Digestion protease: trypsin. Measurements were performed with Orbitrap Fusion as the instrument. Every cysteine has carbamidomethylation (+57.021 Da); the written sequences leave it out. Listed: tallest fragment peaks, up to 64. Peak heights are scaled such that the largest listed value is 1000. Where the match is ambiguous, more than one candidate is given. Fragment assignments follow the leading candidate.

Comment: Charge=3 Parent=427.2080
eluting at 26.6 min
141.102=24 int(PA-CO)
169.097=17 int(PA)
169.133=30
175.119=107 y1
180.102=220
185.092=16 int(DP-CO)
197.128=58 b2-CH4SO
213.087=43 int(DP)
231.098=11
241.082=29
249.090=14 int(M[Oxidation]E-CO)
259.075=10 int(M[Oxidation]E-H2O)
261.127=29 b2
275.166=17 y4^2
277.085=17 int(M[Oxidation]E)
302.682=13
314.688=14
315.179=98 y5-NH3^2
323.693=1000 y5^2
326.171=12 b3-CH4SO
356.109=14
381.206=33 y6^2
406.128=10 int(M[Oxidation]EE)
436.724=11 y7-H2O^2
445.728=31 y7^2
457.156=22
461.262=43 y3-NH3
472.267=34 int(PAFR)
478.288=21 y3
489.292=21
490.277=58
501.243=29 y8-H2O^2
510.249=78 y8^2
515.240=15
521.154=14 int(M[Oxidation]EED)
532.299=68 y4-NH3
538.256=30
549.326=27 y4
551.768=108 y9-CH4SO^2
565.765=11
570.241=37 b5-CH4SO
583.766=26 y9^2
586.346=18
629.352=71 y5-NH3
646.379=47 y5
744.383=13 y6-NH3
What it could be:
1. LM[Oxidation]EEDPAFRR (confidence 99%)
Modifications: oxidation on M2
Elemental formula: C54H86N16O18S
Theoretical neutral mass: 1278.6027 Da
Cleavages seen: 8 of 9
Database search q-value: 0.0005
Protein match: Kinesin-like protein KIF1C (KIF1C, O43896)
Taxon: Homo sapiens
Order taken from the database: F8-R9